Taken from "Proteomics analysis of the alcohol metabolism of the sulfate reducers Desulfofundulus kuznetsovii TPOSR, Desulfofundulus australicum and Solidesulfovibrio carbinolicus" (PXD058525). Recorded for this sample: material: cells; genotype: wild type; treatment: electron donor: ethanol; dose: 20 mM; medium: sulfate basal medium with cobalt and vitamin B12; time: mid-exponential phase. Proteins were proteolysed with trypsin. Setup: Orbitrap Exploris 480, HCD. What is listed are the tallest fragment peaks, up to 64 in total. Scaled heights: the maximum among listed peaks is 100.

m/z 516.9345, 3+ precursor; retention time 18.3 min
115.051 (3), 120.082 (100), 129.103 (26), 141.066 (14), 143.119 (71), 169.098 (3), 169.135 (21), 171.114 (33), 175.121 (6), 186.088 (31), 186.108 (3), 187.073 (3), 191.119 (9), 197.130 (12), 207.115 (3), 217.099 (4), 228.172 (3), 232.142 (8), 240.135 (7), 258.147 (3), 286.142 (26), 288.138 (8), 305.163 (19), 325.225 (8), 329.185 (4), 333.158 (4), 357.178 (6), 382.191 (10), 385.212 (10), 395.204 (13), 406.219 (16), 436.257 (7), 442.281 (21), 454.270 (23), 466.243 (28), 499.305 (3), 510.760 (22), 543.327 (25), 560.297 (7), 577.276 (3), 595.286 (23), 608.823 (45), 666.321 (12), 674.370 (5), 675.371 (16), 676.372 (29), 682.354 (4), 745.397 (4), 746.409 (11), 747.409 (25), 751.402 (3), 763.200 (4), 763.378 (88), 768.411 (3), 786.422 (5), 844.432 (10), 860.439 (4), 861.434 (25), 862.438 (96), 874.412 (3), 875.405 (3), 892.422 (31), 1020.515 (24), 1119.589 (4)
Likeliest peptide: GGAFPVKEPAEAYGR (confidence 0.99)
Chemical formula: C70H105N19O21; Theoretical neutral mass: 1547.7732 Da; Mass error: +5.4 ppm; Bonds covered: 13 of 14; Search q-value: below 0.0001; Protein match: Phage repressor protein (C3Y92_11350, A0A4P6HKM5); Protein positions: 86-100; Stretches of unproven order: none
Fragment assignments:
* 115.051 = b2
* 120.082 = imm F
* 169.098 = int(PA)
* 169.135 = int(PV-CO)
* 175.121 = y1
* 186.088 = b3
* 197.130 = int(PV)
* 228.172 = int(VK)
* 232.142 = y2
* 240.135 = int(KE-H2O)
* 258.147 = int(KE)
* 305.163 = a4
* 325.225 = int(PVK)
* 333.158 = b4
* 382.191 = y7^2
* 395.204 = y3
* 454.270 = int(PVKE)
* 466.243 = y4
* 510.760 = y9^2
* 560.297 = y10^2
* 577.276 = y5-H2O
* 595.286 = y5
* 608.823 = y11^2
* 666.321 = y6
* 682.354 = y12^2
* 763.378 = y7
* 768.411 = b8-H2O
* 786.422 = b8
* 874.412 = y8-H2O
* 892.422 = y8
* 1020.515 = y9
* 1119.589 = y10
Probably mixed in: AVDAMTPIGR/2 at m/z 515.77, with b2 171.114, b3 286.142, b4 357.178, y4 442.281, y5 543.327, y6 674.370, y8 860.439